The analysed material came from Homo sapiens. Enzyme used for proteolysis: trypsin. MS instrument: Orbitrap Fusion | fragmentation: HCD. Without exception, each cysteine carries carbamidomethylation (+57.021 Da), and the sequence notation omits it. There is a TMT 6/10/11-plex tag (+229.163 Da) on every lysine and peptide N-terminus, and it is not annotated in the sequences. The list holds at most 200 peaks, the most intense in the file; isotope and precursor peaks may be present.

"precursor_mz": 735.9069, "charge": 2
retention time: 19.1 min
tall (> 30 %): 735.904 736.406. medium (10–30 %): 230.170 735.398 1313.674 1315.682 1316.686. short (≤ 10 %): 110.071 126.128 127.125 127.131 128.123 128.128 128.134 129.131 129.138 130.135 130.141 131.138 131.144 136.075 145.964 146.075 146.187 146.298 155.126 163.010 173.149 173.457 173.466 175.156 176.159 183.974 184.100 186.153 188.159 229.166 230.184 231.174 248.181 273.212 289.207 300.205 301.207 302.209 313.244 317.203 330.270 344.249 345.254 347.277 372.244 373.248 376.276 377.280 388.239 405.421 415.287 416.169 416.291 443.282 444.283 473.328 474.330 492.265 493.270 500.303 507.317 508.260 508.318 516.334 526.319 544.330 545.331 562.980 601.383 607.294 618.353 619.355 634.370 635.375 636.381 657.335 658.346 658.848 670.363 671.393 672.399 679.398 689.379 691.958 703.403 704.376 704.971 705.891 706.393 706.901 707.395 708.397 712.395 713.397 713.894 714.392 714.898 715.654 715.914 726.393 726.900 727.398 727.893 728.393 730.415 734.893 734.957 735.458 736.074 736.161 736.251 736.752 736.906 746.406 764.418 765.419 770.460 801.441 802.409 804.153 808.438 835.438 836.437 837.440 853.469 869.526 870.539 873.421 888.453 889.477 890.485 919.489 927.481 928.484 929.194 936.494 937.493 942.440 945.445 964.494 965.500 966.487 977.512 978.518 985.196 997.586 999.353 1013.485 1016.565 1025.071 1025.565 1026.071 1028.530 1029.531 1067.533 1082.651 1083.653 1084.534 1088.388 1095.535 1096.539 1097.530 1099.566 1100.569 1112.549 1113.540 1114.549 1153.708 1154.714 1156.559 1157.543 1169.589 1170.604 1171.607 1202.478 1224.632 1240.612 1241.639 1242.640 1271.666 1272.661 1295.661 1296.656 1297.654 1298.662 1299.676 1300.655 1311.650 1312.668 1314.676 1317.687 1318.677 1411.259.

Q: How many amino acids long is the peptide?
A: It contains 9 residues.

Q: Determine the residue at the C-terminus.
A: Residue: lysine (K).

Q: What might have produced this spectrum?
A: AAATYEQMK - 0.99

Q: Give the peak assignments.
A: 376.276 [y(1)], 507.317 [y(2)], 635.375 [y(3)], 764.418 [y(4)], 927.481 [y(5)], 1028.530 [y(6)], 1099.566 [y(7)], 1170.604 [y(8)], 301.207 [b(1)], 372.244 [b(2)], 443.282 [b(3)], 544.330 [b(4)], 707.395 [b(5)], 836.437 [b(6)], 964.494 [b(7)], 1095.535 [b(8)], 618.353 [y(3)-NH3], 746.406 [y(4)-H2O], 526.319 [b(4)-H2O], 689.379 [b(5)-H2O], 273.212 [a(1)], 344.249 [a(2)], 415.287 [a(3)], 516.334 [a(4)], 679.398 [a(5)], 808.438 [a(6)], 936.494 [a(7)], 1067.533 [a(8)], 726.900 [prec-H2O++], 727.398 [prec-NH3++], 735.904 [prec++], 136.075 [imm. Y], 230.170 [whole tag], 126.128 [tag reporter], 127.125 [tag reporter], 127.131 [tag reporter], 128.123 [tag reporter], 128.128 [tag reporter], 128.134 [tag reporter], 129.131 [tag reporter], 129.138 [tag reporter], 130.135 [tag reporter], 130.141 [tag reporter], 131.138 [tag reporter], 131.144 [tag reporter], 231.174 [whole tag isotope], 302.209 [b(1) isotope], 345.254 [a(2) isotope], 373.248 [b(2) isotope], 377.280 [y(1) isotope], 416.291 [a(3) isotope], 444.283 [b(3) isotope], 508.318 [y(2) isotope], 545.331 [b(4) isotope], 619.355 [y(3)-NH3 isotope], 636.381 [y(3) isotope], 708.397 [b(5) isotope], 727.893 [prec-NH3++ isotope], 728.393 [prec-NH3++ 2nd isotope], 765.419 [y(4) isotope], 837.440 [b(6) isotope], 928.484 [y(5) isotope], 937.493 [a(7) isotope], 965.500 [b(7) isotope], 1029.531 [y(6) isotope], 1096.539 [b(8) isotope], 1100.569 [y(7) isotope], 1171.607 [y(8) isotope]
Probable co-eluting peptide: SPSVAVVQPK (2+, m/z 735.46): 473.328 [y(2)], 601.383 [y(3)], 671.393 [b(5)], 770.460 [b(6)], 869.526 [b(7)], 997.586 [b(8)], 1153.708 [y(9)]